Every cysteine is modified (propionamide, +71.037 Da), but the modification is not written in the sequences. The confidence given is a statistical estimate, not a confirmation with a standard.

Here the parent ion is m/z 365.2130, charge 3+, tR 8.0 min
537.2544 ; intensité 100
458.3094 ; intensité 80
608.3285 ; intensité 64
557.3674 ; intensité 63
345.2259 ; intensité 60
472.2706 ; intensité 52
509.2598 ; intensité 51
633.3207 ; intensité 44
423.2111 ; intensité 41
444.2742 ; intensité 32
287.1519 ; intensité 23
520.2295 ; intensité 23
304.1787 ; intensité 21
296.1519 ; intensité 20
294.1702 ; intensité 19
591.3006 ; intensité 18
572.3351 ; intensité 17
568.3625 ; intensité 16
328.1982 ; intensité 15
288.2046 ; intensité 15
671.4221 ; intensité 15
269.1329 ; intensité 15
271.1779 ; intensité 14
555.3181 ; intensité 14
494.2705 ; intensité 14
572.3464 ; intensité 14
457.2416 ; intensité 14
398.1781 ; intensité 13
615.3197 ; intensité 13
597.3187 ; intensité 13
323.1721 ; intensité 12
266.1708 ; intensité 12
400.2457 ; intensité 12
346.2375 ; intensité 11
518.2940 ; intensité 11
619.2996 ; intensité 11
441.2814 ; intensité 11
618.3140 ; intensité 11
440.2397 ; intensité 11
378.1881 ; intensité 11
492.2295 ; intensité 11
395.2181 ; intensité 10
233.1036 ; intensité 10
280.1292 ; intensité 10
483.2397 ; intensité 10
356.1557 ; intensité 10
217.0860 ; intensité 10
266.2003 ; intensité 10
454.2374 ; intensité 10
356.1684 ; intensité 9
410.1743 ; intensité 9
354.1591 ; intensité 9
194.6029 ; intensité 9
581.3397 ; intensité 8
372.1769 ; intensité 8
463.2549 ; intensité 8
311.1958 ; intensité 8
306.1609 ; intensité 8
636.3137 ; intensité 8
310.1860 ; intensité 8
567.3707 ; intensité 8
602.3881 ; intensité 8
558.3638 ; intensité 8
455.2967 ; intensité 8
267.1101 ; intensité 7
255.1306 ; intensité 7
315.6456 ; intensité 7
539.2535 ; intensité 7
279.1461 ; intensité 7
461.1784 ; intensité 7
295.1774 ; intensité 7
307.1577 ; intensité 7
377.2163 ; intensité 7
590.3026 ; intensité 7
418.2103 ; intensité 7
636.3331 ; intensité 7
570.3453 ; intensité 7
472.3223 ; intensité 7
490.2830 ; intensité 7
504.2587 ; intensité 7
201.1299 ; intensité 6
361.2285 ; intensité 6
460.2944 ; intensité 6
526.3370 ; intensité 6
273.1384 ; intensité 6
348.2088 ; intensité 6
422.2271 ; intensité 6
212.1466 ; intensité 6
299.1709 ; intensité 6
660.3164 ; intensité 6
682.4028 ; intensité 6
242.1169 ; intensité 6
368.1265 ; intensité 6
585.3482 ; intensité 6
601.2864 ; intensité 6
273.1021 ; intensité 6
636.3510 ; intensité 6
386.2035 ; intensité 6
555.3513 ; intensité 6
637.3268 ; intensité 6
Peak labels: a2+ (266.1708) | b4++ (269.1329) | y2-NH3+ (271.1779) | y2+ (288.2046) | b2+ (294.1702) | y3-NH3+ (328.1982) | y3+ (345.2259) | a3+ (395.2181) | b3+ (423.2111) | y4-NH3+ (441.2814) | y4+ (458.3094) | a4+ (509.2598) | b4-NH3+ (520.2295) | b4+ (537.2544) | b5-H2O+ (618.3140) | b5-NH3+ (619.2996) | y6+ (671.4221)
Hits:
- RHENVIGIR	0.99
Molecular formula: C46H80N18O13
Calculated mass: 1092.6152 Da
Error: +1.8 ppm
Backbone bonds with an ion: 6 of 8
Protein match: Mitogen-activated protein kinase 3 (MAPK3, P27361)
Location: 96-104
Peptide ends: one end was not made by the enzyme
Order taken from the database: R1-H2, I8-R9

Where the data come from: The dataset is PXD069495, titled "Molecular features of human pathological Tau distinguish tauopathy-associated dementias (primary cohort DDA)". The origin of the sample is Homo sapiens. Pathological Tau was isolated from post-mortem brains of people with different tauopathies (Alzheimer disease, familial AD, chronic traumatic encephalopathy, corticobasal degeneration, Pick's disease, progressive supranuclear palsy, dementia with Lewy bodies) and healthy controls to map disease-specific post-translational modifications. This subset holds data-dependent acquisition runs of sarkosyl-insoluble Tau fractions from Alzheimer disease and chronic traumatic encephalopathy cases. Sample conditions: material: cerebral cortex; clinical group: chronic traumatic encephalopathy; extract: sarkosyl-insoluble fraction. Proteolysis was carried out with trypsin. MS/MS acquired on timsTOF Pro.